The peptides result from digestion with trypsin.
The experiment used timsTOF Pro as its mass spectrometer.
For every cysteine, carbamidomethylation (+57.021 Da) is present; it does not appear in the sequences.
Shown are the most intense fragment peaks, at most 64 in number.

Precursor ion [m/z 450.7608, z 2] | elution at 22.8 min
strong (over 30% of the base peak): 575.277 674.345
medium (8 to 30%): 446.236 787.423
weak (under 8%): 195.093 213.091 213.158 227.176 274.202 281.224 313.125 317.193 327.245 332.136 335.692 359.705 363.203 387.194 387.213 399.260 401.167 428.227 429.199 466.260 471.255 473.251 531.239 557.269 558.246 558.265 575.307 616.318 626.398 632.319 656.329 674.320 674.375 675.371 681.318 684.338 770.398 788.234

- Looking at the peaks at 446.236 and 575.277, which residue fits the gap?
  The two peaks differ by 129.041; this matches glutamate (E), residue mass 129.043.

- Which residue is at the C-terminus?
  R (arginine).

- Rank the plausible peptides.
  LLVEEAAR
Confidence: 99%

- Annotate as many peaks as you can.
  y6+ 674.35, y5+ 575.28, y7+ 787.42, y4+ 446.24, y6-H2O+ 656.33, y5-H2O+ 557.27, b2+ 227.18, int VEEA 429.20, y3+ 317.19, int EEAA 401.17, y5-NH3+ 558.25, int LV 213.16, y7-NH3+ 770.40, y4-H2O+ 428.23